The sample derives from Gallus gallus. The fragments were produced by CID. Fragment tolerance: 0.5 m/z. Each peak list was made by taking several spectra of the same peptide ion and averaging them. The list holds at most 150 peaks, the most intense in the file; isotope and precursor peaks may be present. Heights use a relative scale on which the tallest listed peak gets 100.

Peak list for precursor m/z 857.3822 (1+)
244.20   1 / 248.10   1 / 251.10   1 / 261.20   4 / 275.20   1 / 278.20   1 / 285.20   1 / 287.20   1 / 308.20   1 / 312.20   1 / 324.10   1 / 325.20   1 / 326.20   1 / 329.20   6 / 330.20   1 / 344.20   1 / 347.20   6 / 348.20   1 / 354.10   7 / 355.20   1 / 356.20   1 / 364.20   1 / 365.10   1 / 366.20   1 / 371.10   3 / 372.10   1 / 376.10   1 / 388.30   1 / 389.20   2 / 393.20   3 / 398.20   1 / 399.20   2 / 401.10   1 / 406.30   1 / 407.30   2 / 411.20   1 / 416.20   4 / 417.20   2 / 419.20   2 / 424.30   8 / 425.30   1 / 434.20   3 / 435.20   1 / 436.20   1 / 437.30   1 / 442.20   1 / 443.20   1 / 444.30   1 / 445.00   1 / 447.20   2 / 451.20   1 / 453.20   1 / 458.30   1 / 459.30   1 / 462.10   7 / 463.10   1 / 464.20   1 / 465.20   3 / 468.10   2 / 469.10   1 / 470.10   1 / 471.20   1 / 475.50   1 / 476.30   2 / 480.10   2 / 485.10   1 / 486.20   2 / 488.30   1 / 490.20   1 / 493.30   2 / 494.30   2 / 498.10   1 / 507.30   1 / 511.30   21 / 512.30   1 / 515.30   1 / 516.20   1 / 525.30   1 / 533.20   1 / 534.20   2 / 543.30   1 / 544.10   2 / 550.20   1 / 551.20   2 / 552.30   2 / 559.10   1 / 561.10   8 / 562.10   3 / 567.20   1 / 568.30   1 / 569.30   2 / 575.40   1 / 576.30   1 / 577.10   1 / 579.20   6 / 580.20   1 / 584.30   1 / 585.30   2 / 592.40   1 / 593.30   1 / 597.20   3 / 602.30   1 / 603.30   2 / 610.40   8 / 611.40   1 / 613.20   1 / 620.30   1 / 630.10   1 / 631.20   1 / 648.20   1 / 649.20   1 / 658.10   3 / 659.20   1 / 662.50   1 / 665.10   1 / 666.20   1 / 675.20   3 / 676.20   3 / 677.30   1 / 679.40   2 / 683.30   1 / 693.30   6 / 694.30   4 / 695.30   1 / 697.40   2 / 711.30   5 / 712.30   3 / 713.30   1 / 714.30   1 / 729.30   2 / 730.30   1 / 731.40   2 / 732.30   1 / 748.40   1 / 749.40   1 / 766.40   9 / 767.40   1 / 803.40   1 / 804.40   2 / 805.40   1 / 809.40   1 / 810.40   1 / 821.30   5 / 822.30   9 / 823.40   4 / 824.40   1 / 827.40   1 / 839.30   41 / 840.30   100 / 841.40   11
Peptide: C[Carbamidomethyl]SVSYNK
Reliability: secure, 99%
Monoisotopic mass: 856.3749 Da
Protein match: Vitellogenin-2 (VTG2, P02845)
Organism: Gallus gallus
Stretches of unproven order: C1-S2, Y5-K7
Interpreted peaks: 839.30 p-H2O, 511.30 y4, 610.40 y5, 424.30 y3, 693.30 b6-H2O, 416.20 b4-H2O, 512.30 y4 isotope, 611.40 y5 isotope, 425.30 y3 isotope